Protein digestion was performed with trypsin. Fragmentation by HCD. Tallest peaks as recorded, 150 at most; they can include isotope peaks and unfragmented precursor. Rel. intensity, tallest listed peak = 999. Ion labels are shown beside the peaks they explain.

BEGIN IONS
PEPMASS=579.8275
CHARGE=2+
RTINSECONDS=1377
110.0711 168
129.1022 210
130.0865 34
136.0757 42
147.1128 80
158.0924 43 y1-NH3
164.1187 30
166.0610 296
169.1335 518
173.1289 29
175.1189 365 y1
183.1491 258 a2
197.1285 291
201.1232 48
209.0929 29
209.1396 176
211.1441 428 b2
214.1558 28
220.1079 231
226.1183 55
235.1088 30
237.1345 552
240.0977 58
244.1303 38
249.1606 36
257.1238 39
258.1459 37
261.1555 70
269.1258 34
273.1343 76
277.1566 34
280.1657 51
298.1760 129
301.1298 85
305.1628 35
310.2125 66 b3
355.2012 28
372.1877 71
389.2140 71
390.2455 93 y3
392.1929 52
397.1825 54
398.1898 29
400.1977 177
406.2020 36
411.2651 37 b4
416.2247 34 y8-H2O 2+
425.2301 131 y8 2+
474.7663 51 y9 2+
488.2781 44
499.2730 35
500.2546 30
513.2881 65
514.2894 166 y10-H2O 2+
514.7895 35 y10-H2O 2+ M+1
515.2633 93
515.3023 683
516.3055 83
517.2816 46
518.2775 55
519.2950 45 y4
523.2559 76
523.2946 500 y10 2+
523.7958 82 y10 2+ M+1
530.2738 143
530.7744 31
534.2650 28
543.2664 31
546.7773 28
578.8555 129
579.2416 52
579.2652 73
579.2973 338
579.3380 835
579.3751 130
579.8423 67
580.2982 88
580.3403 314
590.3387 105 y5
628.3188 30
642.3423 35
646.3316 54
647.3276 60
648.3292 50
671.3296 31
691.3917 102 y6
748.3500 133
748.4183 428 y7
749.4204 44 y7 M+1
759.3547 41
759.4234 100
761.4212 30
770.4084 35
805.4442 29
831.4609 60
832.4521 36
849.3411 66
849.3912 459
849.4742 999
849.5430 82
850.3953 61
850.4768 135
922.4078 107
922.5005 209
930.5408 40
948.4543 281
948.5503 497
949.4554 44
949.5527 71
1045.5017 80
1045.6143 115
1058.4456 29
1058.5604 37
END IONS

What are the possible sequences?
#1 LPVTGTAESKR | firm

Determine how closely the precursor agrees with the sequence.
By calculation the m/z is 579.8275, which means an error of 0.0 ppm.

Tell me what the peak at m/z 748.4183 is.
The peak at m/z 748.4183 belongs to y7, i.e. the last 7 residues (GTAESKR), charge 1+.

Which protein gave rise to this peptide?
Ankyrin-2 (ANK2, Q01484), residues 2056 to 2066.